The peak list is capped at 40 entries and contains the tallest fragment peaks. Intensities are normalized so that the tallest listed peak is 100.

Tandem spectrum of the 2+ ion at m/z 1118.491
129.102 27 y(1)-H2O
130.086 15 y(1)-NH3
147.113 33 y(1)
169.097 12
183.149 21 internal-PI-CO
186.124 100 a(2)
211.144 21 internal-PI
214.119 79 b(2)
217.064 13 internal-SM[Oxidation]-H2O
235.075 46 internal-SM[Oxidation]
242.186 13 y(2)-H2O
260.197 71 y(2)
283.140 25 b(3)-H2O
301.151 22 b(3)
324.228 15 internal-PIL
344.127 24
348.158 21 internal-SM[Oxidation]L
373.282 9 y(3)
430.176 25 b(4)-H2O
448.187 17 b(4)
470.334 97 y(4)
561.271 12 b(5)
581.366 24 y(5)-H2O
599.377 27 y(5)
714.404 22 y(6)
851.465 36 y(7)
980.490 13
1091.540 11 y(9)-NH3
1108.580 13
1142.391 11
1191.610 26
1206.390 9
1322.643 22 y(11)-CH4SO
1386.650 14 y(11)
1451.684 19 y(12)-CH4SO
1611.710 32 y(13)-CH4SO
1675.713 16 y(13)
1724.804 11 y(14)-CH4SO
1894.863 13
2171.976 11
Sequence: NVSM[Oxidation]LC[Carbamidomethyl]EM[Oxidation]MQEHDEPILK [tentative]; NVSM[Oxidation]LC[Carbamidomethyl]EMM[Oxidation]QEHDEPILK [tentative]
Neutral mass: 2234.967 Da

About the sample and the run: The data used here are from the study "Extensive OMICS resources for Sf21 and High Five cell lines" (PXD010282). Organisms in this study: Spodoptera frugiperda and Trichoplusia ni. Sample details: strain: Sf21; material: cells; extract: tryptic peptides, high pH reversed-phase prefractionated; method: MaxQuant Andromeda peak list, HCD FTMS. Digestion protease: trypsin. Fragment m/z values are singly charged equivalents where a charge could be assigned, and as recorded otherwise.